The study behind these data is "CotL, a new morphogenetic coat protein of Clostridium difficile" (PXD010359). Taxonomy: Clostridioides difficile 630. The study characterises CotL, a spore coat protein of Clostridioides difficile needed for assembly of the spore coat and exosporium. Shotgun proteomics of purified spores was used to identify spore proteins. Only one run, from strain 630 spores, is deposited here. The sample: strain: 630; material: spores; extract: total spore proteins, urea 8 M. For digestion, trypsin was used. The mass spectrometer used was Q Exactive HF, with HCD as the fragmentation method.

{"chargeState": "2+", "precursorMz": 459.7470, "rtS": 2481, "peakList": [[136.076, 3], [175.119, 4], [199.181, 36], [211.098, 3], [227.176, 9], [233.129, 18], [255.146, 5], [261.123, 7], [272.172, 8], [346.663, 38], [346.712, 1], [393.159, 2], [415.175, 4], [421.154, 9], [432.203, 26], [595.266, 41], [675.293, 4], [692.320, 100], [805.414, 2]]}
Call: ILPYC(+57.02)PR (99%)
Calculated mass: 917.4793 Da | Intensity explained: 97% | From protein: Isoleucine--tRNA ligase (ileS, Q182V2) | Observed mass: 917.479 Da | Residues the ladder does not order: none
Marked peaks:
| m/z | ion |
|---|---|
| 136.076 | Imm-Y |
| 175.119 | y1 |
| 199.181 | a2 |
| 227.176 | b2 |
| 233.129 | int PY-CO |
| 255.146 | y2-NH3 |
| 261.123 | int PY |
| 272.172 | y2 |
| 346.663 | y5++ |
| 415.175 | y3-NH3 |
| 421.154 | int PYC(+57.02) |
| 432.203 | y3 |
| 595.266 | y4 |
| 675.293 | y5-NH3 |
| 692.320 | y5 |